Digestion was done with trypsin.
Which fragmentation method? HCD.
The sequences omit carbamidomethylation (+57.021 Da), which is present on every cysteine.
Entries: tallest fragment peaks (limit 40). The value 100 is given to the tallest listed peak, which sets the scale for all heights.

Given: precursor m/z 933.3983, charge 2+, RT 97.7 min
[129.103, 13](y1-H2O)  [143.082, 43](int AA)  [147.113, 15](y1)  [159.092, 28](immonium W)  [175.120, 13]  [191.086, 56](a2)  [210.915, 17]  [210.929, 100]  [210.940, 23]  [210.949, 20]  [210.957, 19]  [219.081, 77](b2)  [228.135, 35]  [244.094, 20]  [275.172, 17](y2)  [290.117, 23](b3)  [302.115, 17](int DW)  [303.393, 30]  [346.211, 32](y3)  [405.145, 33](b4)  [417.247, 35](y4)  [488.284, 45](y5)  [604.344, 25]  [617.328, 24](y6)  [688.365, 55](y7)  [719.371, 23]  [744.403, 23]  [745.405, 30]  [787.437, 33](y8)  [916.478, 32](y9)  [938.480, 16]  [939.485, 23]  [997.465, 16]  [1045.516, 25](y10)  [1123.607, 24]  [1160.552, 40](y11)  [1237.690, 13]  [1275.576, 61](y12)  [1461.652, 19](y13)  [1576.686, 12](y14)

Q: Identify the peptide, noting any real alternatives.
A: SMADWDDEEVAEAAAQK - almost certain, 99%